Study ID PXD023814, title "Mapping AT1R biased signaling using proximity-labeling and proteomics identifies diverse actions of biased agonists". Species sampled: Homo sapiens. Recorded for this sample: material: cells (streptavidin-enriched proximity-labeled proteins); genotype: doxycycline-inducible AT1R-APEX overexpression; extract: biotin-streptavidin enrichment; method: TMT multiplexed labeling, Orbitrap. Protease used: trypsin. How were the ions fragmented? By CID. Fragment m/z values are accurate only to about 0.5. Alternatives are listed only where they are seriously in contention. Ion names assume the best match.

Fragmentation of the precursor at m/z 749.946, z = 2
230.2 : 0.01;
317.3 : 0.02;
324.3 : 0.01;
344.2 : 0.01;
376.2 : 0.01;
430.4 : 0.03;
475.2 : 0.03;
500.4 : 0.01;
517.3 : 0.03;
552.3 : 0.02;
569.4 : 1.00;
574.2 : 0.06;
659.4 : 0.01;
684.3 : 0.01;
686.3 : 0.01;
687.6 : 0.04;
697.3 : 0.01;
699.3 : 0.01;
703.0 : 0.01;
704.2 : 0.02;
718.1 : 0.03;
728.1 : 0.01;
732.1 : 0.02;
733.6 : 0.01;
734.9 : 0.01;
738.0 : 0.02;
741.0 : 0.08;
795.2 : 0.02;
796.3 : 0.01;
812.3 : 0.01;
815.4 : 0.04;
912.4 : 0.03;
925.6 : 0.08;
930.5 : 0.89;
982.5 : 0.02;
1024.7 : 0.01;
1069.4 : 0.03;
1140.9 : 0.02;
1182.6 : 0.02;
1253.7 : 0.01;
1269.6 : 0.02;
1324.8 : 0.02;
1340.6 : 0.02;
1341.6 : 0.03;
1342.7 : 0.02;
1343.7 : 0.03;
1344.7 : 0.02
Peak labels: [(569.4, "y5+"), (925.6, "y8+ +LQD"), (982.5, "y9+ +G"), (1069.4, "y10+ +S"), (317.3, "b1+ +[+229.1629]-S"), (430.4, "b2+ +L"), (517.3, "b3+ +S"), (574.2, "b4+ +G"), (687.6, "b5+ +L"), (815.4, "b6+ +Q"), (930.5, "b7+ +D"), (552.3, "y5-NH3+"), (912.4, "b7-H2O+"), (741.0, "precursor-H2O++")]
Best candidate: [+229.1629]-SLSGLQDPIIAR (secure)
Mods: a TMT 6/10/11-plex tag on the N-terminus
Chemical formula: C63[13C]4H116N17[15N]O20
Explained intensity: 82%
Bonds covered: 7 of 11
Protein's organism: Homo sapiens
Termini: one end was not made by the enzyme